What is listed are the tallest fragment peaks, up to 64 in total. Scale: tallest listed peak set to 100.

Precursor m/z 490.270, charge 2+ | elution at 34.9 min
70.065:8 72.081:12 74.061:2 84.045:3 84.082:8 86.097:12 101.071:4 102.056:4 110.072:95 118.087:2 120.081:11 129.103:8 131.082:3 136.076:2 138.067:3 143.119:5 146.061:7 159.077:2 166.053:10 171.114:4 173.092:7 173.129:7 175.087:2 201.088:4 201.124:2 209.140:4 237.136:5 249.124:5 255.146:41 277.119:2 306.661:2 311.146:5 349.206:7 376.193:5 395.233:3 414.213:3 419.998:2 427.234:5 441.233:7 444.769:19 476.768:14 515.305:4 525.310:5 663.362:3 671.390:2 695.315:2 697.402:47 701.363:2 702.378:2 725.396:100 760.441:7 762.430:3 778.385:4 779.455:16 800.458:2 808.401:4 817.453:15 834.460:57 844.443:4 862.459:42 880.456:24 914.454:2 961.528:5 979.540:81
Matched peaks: {"b7+": 725.396, "imm. H": 110.072, "p+": 979.540, "a8+": 834.460, "a7+": 697.402, "b8+": 862.459, "y2+": 255.146, "y7+": 779.455, "imm. V": 72.081, "imm. L/I": 86.097, "imm. P": 70.065, "a2+": 173.092, "b5-H2O++": 249.124, "y2-H2O+": 237.136, "b2+": 201.088, "b8-H2O+": 844.443, "imm. E": 102.056, "b4+": 414.213, "y7-NH3+": 762.430, "imm. E-H2O": 84.045, "b6++": 306.661, "imm. T": 74.061, "y1+": 118.087}
Call: AEGRTPIHV
Match confidence: 0.99
Not ruled out: none found
Theoretical neutral mass: 978.5247 Da
Matched intensity: 70%
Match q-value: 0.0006

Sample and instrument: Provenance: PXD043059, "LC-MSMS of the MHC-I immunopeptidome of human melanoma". The sample was taken from Homo sapiens. Recorded for this sample: extract: MHC class I immunoprecipitated peptides. Was there a digestion step? No, the peptides were measured without protease treatment. The mass spectrometer used for acquisition was orbitrap.